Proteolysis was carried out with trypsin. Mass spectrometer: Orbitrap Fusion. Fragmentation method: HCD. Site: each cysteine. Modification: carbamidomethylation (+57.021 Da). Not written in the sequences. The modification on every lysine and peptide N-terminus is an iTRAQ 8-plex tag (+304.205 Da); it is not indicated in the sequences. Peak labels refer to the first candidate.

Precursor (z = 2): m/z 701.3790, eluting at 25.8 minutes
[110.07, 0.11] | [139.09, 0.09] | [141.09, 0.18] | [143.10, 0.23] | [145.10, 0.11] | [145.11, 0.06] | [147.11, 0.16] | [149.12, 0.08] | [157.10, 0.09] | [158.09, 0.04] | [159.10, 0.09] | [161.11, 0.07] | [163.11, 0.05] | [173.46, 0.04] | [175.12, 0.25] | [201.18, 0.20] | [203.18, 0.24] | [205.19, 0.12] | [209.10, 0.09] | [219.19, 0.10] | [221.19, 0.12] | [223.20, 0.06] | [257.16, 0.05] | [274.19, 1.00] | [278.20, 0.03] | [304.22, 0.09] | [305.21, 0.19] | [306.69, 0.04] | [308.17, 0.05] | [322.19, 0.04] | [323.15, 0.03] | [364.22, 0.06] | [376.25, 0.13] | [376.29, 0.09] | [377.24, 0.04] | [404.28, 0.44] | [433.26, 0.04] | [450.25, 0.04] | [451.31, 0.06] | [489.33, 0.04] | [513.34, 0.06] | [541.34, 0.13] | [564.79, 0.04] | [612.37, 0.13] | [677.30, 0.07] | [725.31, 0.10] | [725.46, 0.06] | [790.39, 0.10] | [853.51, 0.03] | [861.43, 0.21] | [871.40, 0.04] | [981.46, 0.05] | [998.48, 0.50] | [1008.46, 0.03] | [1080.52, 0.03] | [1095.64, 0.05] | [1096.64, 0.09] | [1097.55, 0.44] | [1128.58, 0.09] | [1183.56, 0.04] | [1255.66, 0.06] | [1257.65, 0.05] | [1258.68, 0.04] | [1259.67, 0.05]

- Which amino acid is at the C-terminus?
  Residue: arginine (R).

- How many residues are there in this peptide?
  9 residues.

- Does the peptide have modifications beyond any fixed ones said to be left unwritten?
  No, nothing to report.

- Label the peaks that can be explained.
  - 175.12: y(1) +R
- 274.19: y(2) +V
- 677.30: y(5) +QCD
- 790.39: y(6) +I
- 861.43: y(7) +A
- 998.48: y(8) +H
- 404.28: b(1) +V
- 541.34: b(2) +H
- 612.37: b(3) +A
- 725.46: b(4) +I
- 853.51: b(5) +Q
- 1128.58: b(7) +CD
- 564.79: b(7) 2+
- 158.09: y(1)-NH3
- 257.16: y(2)-NH3
- 981.46: y(8)-NH3
- 376.29: a(1)
- 513.34: a(2)
- 209.10: int. HA
- 322.19: int. HAI
- 450.25: int. HAIQ
- 110.07: imm. H

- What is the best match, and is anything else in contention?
  VHAIQCDVR - 99%

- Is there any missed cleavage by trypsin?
  Missed sites: 0.